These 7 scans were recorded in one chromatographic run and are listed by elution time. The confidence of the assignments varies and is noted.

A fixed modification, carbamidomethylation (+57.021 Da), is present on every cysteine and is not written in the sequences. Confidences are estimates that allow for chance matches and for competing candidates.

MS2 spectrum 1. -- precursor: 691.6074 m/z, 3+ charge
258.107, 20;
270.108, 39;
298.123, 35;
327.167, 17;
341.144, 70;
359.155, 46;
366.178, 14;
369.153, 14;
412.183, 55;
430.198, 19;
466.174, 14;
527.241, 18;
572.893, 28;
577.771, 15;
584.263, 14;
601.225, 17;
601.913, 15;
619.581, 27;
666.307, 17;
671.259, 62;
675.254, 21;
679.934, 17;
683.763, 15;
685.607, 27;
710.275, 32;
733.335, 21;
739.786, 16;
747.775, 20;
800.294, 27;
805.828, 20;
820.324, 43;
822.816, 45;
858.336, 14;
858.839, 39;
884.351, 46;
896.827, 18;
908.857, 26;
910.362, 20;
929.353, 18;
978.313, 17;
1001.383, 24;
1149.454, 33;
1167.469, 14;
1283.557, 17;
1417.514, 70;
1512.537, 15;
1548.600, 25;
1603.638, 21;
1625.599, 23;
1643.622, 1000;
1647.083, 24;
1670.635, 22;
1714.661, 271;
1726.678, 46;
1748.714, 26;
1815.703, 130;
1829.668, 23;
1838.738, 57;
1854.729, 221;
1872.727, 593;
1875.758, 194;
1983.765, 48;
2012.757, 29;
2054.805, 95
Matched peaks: y9 (978.31), y14 (1417.51), y16 (1643.62), y17 (1714.66), y18 (1815.70), y19 (1872.73), b3 (258.11), b4 (359.16), b5 (430.20), b6 (527.24), b19 (1838.74), y16-H2O (1625.60), y19-H2O (1854.73), y20-H2O (1983.77), b4-H2O (341.14), b5-H2O (412.18), parent-H2O+++ (685.61), int. GTAP (327.17)
Candidates, best first: {"AEGTAPEAPAAESESTTEASE, carrying a calcium ion in place of two protons (+37.947 Da) at an undetermined site": 0.40, "another sequence or form": 0.60}

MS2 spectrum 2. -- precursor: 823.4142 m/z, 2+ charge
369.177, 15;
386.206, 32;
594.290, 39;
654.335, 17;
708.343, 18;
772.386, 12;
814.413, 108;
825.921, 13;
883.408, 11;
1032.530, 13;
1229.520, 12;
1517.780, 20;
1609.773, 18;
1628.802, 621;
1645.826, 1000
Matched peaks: y5 (594.29), y6 (708.34), y13 (1517.78), b3 (386.21), b3-NH3 (369.18), parent-H2O++ (814.41), parent (1645.83)
Candidates, best first: {"QKET[Dehydrated]QDLLNSCTVK": 0.20, "QKETQD[Dehydrated]LLNSCTVK": 0.15, "another sequence or form": 0.65}
The peaks do not settle the modification site.

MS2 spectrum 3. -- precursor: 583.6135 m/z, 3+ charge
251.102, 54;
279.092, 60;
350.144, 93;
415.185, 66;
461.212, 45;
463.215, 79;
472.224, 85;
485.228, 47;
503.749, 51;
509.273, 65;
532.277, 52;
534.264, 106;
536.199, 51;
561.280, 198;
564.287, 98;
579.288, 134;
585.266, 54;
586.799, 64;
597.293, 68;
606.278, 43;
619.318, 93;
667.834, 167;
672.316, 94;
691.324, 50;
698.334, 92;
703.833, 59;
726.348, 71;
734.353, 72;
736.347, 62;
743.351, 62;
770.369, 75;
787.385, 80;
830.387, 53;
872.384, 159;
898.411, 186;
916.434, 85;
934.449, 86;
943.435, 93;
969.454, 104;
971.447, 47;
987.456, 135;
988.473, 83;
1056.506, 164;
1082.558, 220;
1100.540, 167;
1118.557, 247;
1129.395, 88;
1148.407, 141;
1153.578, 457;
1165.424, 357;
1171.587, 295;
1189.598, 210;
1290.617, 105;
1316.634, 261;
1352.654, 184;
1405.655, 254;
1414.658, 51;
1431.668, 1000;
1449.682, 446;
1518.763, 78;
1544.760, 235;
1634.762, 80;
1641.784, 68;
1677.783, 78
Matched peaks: nothing assigned
Candidates, best first: no reliable match

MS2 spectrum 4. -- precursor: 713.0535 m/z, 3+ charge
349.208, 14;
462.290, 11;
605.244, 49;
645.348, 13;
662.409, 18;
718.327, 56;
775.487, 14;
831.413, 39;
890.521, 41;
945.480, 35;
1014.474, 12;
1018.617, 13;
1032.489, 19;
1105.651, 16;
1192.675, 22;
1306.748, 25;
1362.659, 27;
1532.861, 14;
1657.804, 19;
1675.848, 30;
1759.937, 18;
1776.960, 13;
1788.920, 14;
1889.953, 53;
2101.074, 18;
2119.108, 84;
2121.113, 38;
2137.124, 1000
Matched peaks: y3 (349.21), y4 (462.29), y6 (662.41), y7 (775.49), y8 (890.52), y9 (1018.62), y10 (1105.65), y11 (1192.68), y14 (1532.86), b5 (605.24), b6 (718.33), b7 (831.41), b9 (1032.49), b12 (1362.66), b15 (1675.85), b16 (1788.92), b17 (1889.95), b17++ (945.48), y12-NH3++ (645.35), b9-H2O (1014.47), b15-H2O (1657.80), parent (2137.12)
Candidates, best first: {"QHNQD[Dehydrated]LINSSKDLTVLTTK": 0.80, "another sequence or form": 0.20}

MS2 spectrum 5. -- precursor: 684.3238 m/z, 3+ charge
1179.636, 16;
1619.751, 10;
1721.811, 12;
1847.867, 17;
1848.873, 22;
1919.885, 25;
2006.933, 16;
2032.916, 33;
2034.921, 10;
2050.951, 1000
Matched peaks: y11 (1179.64), y15 (1619.75), y17 (1848.87), y18 (1919.89), parent (2050.95)
Candidates, best first: {"MAQTTSDVPITPAGVYSFK, carrying a potassium ion in place of a proton (+37.956 Da) at an undetermined site": 0.40, "another sequence or form": 0.60}

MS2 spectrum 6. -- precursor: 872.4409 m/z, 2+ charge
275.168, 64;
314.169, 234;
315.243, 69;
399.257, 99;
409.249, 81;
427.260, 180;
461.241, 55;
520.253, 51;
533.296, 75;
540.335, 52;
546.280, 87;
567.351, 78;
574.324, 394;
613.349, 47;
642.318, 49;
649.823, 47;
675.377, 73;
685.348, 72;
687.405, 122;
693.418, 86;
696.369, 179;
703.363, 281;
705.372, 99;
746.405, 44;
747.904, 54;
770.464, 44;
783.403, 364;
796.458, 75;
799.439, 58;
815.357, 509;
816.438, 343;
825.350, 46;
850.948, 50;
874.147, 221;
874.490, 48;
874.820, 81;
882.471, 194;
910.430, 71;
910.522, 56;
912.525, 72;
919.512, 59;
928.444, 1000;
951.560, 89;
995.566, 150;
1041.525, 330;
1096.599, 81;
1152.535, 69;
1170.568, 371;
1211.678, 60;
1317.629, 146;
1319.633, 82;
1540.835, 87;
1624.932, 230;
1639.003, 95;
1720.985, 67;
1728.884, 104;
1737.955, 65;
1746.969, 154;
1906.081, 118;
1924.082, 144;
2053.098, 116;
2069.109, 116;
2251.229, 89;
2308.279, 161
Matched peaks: y3 (275.17), y8 (815.36), y9 (928.44), y10 (1041.53), y11 (1170.57), y12 (1317.63), b3 (314.17), b4 (427.26), b5 (574.32), b6 (703.36), b7 (816.44), y9-H2O (910.43), y11-H2O (1152.54), b4-H2O (409.25), b6-H2O (685.35)
Candidates, best first: {"ALELFELID[Dehydrated]ENEAAGK": 0.15, "ALELFELIDENE[Dehydrated]AAGK": 0.10, "ALELFELIDE[Dehydrated]NEAAGK": 0.10, "another sequence or form": 0.65}
The peaks do not settle the modification site.

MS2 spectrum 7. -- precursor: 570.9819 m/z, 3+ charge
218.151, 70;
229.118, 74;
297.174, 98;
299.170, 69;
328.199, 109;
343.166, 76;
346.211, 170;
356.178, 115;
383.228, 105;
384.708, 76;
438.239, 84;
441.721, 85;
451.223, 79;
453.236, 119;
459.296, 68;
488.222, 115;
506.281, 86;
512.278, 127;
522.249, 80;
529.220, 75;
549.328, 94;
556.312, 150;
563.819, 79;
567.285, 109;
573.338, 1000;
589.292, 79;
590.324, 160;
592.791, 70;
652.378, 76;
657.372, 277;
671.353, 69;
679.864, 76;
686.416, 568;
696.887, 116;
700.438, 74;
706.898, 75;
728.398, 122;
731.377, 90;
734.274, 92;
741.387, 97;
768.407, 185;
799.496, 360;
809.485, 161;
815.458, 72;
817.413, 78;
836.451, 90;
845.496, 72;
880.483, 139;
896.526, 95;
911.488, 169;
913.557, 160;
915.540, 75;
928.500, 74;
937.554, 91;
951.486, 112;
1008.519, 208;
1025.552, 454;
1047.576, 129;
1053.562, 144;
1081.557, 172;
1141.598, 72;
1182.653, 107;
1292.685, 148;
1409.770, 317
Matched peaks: y2 (218.15), y3 (346.21), y4 (459.30), y5 (573.34), y6 (686.42), y7 (799.50), y8 (896.53), y9 (1025.55), y13 (1409.77), y3-H2O (328.20), y5-NH3 (556.31), y12-H2O (1292.69), b4-H2O (383.23), b5-H2O (512.28), int. VE (229.12), int. N[Ammonia-loss]ILN (438.24), int. EN[Ammonia-loss]IL (453.24)
Candidates, best first: {"TSLVEGVEN[Ammonia-loss]ILNLQAK": 0.65, "another sequence or form": 0.35}

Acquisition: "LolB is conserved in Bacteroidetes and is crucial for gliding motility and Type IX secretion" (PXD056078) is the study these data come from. organism=Flavobacterium johnsoniae. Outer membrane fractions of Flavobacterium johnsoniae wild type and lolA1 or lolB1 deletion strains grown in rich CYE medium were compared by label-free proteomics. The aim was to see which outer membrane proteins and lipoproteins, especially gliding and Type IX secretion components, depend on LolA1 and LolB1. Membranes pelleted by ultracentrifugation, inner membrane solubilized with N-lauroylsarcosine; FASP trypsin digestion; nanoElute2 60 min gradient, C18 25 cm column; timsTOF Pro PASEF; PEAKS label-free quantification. Protease: trypsin. Tandem mass spectra were obtained on timsTOF Pro.